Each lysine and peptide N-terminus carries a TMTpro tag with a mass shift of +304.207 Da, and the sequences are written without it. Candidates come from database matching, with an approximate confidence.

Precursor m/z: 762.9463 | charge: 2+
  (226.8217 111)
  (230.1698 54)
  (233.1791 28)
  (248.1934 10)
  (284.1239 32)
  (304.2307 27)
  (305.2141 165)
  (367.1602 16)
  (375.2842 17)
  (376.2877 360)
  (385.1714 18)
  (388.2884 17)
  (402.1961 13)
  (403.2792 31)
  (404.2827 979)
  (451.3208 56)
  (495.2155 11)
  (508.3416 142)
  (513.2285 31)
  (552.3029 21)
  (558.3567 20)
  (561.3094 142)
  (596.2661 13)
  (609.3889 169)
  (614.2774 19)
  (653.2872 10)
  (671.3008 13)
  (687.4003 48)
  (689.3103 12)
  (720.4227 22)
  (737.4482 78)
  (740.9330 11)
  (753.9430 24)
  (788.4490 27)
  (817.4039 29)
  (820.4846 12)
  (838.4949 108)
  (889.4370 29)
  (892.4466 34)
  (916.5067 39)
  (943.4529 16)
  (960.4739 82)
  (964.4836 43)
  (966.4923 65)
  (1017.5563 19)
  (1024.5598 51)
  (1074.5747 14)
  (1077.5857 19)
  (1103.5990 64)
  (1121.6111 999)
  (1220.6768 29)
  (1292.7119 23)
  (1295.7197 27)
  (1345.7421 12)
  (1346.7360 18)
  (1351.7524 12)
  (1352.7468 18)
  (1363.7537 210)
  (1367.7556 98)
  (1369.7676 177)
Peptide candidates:
* VPGETQTGK - 0.99
Mods: only the fixed ones
Chemical formula: C54[13C]14H115N13[15N]4O21
Monoisotopic mass: 1523.8805 Da
Mass error: -1.6 ppm
Intensity explained: 73%
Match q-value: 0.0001
Measured neutral mass: 1523.878 Da
Residues the ladder does not order: none
What each peak is: int PGE at 284.1239; whole tag at 305.2141; a1 at 376.2877; int PGET at 385.1714; b1 at 404.2827; y1 at 451.3208; y2 at 508.3416; int PGETQ at 513.2285; y8-H2O^2 at 552.3029; b3 at 558.3567; y8^2 at 561.3094; y3 at 609.3889; int PGETQT at 614.2774; b4 at 687.4003; y4-NH3 at 720.4227; y4 at 737.4482; precursor-H2O^2 at 753.9430; b5 at 788.4490; y5-H2O at 820.4846; y5 at 838.4949; b6 at 916.5067; b7 at 1017.5563; y7 at 1024.5598; b8 at 1074.5747; y8-H2O at 1103.5990; y8 at 1121.6111

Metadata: The protein sample was treated with trypsin for digestion. Data were collected on Orbitrap Fusion Lumos.